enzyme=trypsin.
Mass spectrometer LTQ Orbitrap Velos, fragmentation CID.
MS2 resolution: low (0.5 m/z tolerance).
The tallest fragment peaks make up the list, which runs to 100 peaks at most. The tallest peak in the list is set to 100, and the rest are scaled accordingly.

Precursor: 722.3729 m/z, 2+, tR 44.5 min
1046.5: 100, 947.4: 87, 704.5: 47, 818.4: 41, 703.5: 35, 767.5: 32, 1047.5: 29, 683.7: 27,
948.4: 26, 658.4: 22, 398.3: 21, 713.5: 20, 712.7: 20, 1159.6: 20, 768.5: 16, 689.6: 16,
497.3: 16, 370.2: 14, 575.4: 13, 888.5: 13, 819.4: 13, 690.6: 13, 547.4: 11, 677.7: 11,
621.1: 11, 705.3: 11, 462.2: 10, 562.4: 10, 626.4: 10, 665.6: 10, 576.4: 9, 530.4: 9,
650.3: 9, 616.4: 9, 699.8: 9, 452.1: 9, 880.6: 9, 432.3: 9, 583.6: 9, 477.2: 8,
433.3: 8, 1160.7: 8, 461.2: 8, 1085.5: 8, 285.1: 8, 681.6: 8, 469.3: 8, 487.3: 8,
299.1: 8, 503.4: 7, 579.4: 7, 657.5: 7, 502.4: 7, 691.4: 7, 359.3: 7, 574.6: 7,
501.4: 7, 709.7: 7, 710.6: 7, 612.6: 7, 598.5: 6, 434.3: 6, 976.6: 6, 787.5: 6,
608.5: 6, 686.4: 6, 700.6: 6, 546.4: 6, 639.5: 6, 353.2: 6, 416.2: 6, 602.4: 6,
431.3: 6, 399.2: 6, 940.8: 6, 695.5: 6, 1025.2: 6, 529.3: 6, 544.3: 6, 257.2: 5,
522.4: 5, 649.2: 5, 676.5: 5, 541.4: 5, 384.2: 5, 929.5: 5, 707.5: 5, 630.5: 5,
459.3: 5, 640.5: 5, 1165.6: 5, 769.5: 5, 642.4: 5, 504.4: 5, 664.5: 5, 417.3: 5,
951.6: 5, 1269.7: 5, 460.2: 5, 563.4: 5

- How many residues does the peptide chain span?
  Number of residues: 14.

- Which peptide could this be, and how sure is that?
  VGGAIVEDSEQLAR 0.99

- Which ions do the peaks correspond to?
  359.3: y3
487.3: y4
616.4: y5
703.5: y6
818.4: y7
947.4: y8
1046.5: y9
1159.6: y10
285.1: b4
398.3: b5
497.3: b6
626.4: b7
1085.5: b11
686.4: y6-NH3
257.2: a4
469.3: a6 or y4-H2O
713.5: precursor-H2O++
399.2: b5 iso1
819.4: y7 iso1
948.4: y8 iso1
1047.5: y9 iso1
1160.7: y10 iso1